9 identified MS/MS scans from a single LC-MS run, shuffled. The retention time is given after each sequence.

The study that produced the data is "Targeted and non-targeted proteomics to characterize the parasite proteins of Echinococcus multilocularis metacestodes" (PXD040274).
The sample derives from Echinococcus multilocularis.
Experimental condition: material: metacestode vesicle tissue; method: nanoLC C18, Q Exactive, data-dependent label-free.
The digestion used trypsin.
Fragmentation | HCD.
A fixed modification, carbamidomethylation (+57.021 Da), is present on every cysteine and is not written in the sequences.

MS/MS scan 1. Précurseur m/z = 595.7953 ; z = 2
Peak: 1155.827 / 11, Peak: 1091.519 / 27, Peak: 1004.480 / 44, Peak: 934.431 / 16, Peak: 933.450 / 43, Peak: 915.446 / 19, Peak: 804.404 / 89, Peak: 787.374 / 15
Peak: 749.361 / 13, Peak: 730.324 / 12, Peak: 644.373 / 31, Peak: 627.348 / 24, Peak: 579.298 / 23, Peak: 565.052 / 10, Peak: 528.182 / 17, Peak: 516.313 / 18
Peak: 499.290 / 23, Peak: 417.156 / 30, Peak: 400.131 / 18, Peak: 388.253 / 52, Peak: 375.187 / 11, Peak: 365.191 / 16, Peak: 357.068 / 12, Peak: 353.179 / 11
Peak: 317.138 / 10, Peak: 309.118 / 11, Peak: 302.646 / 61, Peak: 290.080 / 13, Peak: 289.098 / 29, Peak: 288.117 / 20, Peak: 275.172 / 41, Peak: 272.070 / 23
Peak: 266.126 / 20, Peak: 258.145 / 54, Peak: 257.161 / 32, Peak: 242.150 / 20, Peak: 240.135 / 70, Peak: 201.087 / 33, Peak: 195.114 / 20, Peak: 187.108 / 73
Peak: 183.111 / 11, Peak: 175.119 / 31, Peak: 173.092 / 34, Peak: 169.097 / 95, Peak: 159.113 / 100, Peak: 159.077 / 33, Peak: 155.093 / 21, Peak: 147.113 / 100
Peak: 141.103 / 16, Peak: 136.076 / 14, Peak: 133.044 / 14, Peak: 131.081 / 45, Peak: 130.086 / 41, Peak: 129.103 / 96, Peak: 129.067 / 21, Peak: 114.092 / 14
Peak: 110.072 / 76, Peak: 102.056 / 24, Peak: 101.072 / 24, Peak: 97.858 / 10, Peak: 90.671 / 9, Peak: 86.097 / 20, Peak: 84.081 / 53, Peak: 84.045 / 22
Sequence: VSAECQQLQK, probability 99%
Labelled peaks:
immonium E-H2O: 84.045
immonium K-NH3: 84.081
immonium L/I: 86.097
immonium Q: 101.072
immonium E: 102.056
y1-H2O: 129.103
y1-NH3: 130.086
internal SA-CO: 131.081
immonium C(cam): 133.044
y1: 147.113
internal SA: 159.077
a2: 159.113
b2-H2O: 169.097
internal AE-CO: 173.092
b2: 187.108
internal AE: 201.087
b3-H2O: 240.135
internal QL: 242.150
y2-H2O: 257.161
b3: 258.145
internal EC-H2O: 272.070
y2: 275.172
internal SAE: 288.117
internal CQ: 289.098
internal EC: 290.080
y3: 388.253
internal CQQ: 417.156
y4-NH3: 499.290
y4: 516.313
y5-NH3: 627.348
y5: 644.373
y6-NH3: 787.374
y6: 804.404
y7-H2O: 915.446
y7: 933.450
y8: 1004.480
y9: 1091.519
Retention time: 15.9 min

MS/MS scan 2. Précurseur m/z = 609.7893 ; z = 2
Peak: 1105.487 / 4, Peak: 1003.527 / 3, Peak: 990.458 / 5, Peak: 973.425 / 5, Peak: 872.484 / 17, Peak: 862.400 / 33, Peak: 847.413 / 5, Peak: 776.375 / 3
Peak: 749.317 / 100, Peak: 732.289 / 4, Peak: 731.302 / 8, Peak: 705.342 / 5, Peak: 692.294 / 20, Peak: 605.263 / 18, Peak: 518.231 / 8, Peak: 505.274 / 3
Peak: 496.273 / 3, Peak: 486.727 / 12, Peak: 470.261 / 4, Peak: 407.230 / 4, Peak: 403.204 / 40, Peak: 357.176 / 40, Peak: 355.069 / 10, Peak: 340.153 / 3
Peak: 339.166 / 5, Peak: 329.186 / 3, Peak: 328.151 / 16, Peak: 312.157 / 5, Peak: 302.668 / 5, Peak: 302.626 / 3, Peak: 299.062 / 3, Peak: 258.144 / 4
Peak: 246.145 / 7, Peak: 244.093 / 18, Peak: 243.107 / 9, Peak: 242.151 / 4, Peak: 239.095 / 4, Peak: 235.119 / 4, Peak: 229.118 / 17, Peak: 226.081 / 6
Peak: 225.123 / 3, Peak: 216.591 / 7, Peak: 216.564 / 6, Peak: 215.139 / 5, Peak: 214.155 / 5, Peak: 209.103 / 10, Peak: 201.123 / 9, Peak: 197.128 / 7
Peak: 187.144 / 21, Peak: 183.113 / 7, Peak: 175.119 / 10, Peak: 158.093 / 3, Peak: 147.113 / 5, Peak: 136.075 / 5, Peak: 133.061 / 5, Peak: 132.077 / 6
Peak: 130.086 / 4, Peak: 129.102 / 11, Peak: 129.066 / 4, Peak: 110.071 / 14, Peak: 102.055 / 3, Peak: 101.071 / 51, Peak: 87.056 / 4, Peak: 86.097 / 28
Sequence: LDQLGSSDGGNR, probability 99%
Labelled peaks:
immonium L/I: 86.097
immonium N: 87.056
immonium Q: 101.071
y1-NH3: 158.093
y1: 175.119
a2: 201.123
internal QL-CO: 214.155
b2: 229.118
internal QL: 242.151
internal DQ: 244.093
internal LGS: 258.144
a3: 329.186
b3-H2O: 339.166
b3-NH3: 340.153
b3: 357.176
y4: 403.204
b4: 470.261
y10-H2O 2+: 486.727
y5: 518.231
y6: 605.263
y7: 692.294
y8-H2O: 731.302
y8-NH3: 732.289
y8: 749.317
y9: 862.400
y10-NH3: 973.425
y10: 990.458
y11: 1105.487
Retention time: 16.2 min

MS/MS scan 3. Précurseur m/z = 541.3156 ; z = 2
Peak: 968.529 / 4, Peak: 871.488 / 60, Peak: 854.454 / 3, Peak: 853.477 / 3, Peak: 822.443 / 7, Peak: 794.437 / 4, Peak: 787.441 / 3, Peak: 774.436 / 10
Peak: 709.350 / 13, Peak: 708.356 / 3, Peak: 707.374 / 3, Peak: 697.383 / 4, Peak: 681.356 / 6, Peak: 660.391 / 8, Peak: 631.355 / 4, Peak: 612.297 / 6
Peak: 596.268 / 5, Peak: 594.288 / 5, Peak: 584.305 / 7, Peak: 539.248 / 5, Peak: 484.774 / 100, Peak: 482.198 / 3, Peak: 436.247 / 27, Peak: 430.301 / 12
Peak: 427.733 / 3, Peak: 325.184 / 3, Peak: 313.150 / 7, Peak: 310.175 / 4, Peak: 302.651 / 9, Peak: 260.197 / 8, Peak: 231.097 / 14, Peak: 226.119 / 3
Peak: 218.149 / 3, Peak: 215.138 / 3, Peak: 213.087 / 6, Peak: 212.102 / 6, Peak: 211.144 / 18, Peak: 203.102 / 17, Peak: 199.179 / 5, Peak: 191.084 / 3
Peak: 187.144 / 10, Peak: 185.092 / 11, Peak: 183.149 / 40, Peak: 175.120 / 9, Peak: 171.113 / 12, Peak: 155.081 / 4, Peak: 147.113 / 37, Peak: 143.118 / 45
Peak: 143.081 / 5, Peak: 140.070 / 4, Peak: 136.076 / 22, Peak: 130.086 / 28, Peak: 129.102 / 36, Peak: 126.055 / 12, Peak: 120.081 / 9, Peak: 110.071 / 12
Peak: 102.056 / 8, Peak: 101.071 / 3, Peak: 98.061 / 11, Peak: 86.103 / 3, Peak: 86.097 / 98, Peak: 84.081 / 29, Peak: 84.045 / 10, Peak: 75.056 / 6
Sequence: IPPNTEGLLK, probability 99%
Labelled peaks:
immonium E-H2O: 84.045
immonium K-NH3: 84.081
immonium L/I: 86.097
immonium E: 102.056
y1-H2O: 129.102
y1-NH3: 130.086
internal GL-CO: 143.118
y1: 147.113
internal GL: 171.113
a2: 183.149
internal TE-CO: 203.102
b2: 211.144
internal PN: 212.102
internal TE-H2O: 213.087
internal TE: 231.097
y2: 260.197
internal PNT: 313.150
y8-NH3 2+: 427.733
y4: 430.301
y8 2+: 436.247
y9 2+: 484.774
internal PPNTE: 539.248
internal PPNTEG: 596.268
internal PNTEGL: 612.297
y6: 660.391
a7: 681.356
b7: 709.350
y7: 774.436
a8: 794.437
b8: 822.443
y8-H2O: 853.477
y8-NH3: 854.454
y8: 871.488
Retention time: 26.7 min

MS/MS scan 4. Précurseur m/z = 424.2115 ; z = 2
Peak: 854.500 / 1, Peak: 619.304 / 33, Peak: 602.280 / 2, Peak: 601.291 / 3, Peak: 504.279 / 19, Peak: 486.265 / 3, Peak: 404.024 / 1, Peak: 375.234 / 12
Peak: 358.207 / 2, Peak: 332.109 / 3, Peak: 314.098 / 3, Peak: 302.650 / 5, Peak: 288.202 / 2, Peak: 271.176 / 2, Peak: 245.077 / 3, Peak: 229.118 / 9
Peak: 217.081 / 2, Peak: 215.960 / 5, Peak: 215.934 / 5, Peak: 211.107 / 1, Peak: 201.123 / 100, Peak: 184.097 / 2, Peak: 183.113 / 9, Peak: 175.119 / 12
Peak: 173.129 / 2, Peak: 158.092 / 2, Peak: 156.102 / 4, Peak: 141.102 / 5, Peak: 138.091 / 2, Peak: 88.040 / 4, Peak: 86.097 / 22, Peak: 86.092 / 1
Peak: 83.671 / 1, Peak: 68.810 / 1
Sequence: DLDESLR, probability 99%
Labelled peaks:
immonium L/I: 86.097
a1: 88.040
y1-NH3: 158.092
y1: 175.119
a2: 201.123
b2-H2O: 211.107
internal ES: 217.081
b2: 229.118
internal DE: 245.077
y2-NH3: 271.176
y2: 288.202
internal DES-H2O: 314.098
internal DES: 332.109
y3-NH3: 358.207
y3: 375.234
y4-H2O: 486.265
y4: 504.279
y5-H2O: 601.291
y5-NH3: 602.280
y5: 619.304
Retention time: 20.5 min

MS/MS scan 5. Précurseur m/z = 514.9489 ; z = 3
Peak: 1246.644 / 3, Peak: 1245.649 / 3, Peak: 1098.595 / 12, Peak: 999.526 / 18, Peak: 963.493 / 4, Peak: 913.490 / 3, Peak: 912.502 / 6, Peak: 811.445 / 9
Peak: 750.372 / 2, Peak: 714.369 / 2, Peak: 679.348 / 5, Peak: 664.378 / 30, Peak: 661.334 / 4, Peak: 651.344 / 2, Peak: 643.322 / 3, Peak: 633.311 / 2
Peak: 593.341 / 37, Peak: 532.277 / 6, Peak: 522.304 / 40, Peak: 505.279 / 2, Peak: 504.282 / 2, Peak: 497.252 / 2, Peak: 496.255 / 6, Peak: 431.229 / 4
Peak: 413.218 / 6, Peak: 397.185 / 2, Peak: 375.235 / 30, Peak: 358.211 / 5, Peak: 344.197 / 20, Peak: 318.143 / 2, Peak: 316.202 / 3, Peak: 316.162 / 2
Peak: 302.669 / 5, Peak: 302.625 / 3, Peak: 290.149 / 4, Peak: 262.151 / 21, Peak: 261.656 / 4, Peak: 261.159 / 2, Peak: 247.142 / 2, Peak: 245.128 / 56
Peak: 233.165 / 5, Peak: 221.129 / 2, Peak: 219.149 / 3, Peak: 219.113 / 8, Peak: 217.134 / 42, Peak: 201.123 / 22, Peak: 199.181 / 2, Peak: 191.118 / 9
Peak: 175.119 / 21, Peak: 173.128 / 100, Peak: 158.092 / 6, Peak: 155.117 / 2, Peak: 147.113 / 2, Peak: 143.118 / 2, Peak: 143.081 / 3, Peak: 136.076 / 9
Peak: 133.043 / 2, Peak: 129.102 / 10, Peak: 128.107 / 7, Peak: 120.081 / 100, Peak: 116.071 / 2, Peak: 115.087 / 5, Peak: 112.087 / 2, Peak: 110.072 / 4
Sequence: TVPFVSTFAAFLSR, probability 99%
Labelled peaks:
immonium R-NH3: 112.087
internal AA-CO: 115.087
immonium F: 120.081
internal AA: 143.081
y1-NH3: 158.092
a2: 173.128
y1: 175.119
internal FA-CO: 191.118
b2: 201.123
internal PF-CO: 217.134
internal FA: 219.113
internal FV-CO: 219.149
internal FL-CO: 233.165
internal PF: 245.128
internal FV: 247.142
internal FL: 261.159
y4 2+: 261.656
y2: 262.151
internal FAA: 290.149
internal VPF: 344.197
y3-NH3: 358.211
y3: 375.235
internal PFVS: 431.229
y4-NH3: 505.279
y4: 522.304
internal PFVST: 532.277
y5: 593.341
y6: 664.378
internal PFVSTF: 679.348
y7: 811.445
y8: 912.502
y9: 999.526
y10: 1098.595
Retention time: 49.9 min

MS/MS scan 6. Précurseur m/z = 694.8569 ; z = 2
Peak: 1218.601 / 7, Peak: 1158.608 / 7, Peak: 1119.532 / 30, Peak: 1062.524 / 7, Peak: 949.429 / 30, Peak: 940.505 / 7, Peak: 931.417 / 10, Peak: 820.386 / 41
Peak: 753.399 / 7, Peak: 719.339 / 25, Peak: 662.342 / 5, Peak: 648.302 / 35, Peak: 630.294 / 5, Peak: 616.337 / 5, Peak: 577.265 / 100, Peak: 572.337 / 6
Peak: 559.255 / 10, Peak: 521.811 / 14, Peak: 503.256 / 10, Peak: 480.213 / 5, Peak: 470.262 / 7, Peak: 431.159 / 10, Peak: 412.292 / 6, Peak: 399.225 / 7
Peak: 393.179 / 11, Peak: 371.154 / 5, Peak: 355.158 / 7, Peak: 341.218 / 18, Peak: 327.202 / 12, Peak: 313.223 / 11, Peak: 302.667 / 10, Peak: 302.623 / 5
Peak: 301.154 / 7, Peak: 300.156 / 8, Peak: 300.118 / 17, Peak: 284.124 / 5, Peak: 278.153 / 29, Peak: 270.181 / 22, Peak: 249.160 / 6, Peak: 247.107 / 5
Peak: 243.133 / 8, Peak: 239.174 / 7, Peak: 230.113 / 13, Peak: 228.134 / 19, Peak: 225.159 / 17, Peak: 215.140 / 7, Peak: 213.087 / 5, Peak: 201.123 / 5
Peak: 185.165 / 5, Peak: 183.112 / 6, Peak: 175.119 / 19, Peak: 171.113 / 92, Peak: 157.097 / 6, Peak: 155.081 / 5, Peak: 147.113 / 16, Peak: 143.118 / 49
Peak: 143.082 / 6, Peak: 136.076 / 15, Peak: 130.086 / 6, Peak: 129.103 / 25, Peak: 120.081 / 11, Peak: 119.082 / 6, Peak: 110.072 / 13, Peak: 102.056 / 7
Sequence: VAVGLETAAPSDMK, probability 99%
Labelled peaks:
immonium E: 102.056
y1-H2O: 129.103
y1-NH3: 130.086
internal AA: 143.082
a2: 143.118
y1: 147.113
internal VG: 157.097
b2: 171.113
internal LE-CO: 215.140
internal AVG: 228.134
internal LE: 243.133
b3: 270.181
y2: 278.153
internal PSD: 300.118
internal GLE: 300.156
b4: 327.202
internal AVGL: 341.218
internal APSD: 371.154
y3: 393.179
internal VGLE: 399.225
internal PSDM: 431.159
y4: 480.213
y5-H2O: 559.255
y5: 577.265
y6-H2O: 630.294
y6: 648.302
y7: 719.339
y8: 820.386
y9-H2O: 931.417
y9: 949.429
y11: 1119.532
y12: 1218.601
Retention time: 26.8 min

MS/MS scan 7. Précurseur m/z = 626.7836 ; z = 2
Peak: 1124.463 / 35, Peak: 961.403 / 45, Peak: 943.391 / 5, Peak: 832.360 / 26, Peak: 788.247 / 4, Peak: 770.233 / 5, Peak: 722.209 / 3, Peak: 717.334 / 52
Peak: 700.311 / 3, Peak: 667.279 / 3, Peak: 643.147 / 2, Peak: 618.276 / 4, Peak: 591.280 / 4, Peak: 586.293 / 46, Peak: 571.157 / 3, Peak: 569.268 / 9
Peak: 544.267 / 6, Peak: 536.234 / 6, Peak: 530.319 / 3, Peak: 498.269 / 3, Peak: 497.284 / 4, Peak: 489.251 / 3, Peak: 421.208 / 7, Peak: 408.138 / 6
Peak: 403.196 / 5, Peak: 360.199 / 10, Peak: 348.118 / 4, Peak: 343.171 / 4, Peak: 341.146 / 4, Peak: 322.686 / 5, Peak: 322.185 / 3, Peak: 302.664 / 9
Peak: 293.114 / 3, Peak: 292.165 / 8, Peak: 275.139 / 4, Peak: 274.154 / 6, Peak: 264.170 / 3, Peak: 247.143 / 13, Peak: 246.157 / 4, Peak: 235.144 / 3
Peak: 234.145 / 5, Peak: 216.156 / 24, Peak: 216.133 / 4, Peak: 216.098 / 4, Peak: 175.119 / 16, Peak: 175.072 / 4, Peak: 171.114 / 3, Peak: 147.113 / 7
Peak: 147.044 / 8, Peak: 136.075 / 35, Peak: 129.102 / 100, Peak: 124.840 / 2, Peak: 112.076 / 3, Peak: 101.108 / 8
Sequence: KYEDMPENAR, probability 99%
Labelled peaks:
a1: 101.108
immonium Y: 136.075
y1: 175.119
y2: 246.157
a2: 264.170
b2-H2O: 274.154
b2-NH3: 275.139
b2: 292.165
internal YE: 293.114
internal PEN: 341.146
y3-NH3: 343.171
y3: 360.199
b3-H2O: 403.196
internal YED: 408.138
b3: 421.208
b4: 536.234
y5-NH3: 569.268
y5: 586.293
precursor-NH3 2+: 618.276
b5: 667.279
y6-NH3: 700.311
y6: 717.334
y7: 832.360
y8-H2O: 943.391
y8: 961.403
y9: 1124.463
Retention time: 16.1 min

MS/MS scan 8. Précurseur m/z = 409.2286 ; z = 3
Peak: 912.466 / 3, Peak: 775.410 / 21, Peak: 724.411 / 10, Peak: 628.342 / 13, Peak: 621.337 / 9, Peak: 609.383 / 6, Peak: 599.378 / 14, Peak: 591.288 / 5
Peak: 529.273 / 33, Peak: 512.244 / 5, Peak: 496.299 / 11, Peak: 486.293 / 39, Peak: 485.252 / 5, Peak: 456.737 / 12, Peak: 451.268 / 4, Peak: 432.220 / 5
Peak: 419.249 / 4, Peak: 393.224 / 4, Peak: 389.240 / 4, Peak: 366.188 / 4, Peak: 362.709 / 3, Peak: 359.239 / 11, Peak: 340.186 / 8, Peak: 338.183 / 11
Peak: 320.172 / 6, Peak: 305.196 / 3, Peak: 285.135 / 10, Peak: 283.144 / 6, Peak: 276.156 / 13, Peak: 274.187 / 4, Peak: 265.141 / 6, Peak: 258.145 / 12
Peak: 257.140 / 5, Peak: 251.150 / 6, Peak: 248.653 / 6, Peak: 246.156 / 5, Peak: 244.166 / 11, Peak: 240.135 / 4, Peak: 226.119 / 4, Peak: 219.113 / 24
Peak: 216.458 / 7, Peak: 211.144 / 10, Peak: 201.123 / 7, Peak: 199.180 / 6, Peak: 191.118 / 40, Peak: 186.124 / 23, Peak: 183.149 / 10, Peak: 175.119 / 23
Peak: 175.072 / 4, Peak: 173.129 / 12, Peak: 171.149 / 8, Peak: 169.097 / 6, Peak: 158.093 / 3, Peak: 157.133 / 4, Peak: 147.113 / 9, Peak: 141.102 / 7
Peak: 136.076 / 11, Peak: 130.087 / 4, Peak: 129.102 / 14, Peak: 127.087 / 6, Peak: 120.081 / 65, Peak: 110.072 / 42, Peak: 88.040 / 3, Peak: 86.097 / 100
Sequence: ISIHFVPQER, probability 99%
Labelled peaks:
immonium L/I: 86.097
immonium H: 110.072
immonium F: 120.081
y1-NH3: 158.093
a2: 173.129
y1: 175.119
b2: 201.123
internal PQ: 226.119
internal IH: 251.150
internal HF-CO: 257.140
y4 2+: 265.141
internal HF: 285.135
internal SIH-H2O: 320.172
internal SIH: 338.183
y3: 432.220
b4: 451.268
y7 2+: 456.737
internal SIHF: 485.252
y4-NH3: 512.244
y4: 529.273
y5: 628.342
y6: 775.410
y7: 912.466
Retention time: 27.1 min

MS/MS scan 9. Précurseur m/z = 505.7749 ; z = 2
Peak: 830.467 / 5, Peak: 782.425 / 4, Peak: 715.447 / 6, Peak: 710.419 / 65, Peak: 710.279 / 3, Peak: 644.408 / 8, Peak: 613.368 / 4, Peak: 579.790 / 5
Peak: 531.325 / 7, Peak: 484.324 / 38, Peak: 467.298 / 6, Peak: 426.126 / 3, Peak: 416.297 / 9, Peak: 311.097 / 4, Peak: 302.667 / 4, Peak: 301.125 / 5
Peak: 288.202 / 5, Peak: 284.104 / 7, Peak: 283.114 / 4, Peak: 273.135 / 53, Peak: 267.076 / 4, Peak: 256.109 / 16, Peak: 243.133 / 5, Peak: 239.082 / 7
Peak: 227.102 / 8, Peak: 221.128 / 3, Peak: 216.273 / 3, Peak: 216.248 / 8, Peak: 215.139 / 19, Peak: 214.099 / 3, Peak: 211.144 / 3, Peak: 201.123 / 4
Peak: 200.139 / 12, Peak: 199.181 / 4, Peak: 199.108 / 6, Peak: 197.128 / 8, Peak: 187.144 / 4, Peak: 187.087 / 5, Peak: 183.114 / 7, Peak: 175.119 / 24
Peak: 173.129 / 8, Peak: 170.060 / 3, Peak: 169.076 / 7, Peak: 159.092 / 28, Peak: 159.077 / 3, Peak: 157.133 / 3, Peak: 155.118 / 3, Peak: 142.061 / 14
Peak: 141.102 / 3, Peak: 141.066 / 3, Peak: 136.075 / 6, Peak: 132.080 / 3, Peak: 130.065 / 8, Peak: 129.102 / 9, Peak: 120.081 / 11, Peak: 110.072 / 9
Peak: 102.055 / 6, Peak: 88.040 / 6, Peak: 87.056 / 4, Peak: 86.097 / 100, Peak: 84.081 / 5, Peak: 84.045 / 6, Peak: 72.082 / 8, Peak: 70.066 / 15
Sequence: NWPEPIVR, probability 99%
Labelled peaks:
immonium P: 70.066
immonium V: 72.082
immonium E-H2O: 84.045
immonium L/I: 86.097
a1: 87.056
immonium E: 102.055
immonium W: 159.092
y1: 175.119
internal PE-CO: 199.108
internal PI: 211.144
internal PE: 227.102
a2: 273.135
b2-NH3: 284.104
y4-NH3: 467.298
y4: 484.324
y5: 613.368
y6: 710.419
Retention time: 29.1 min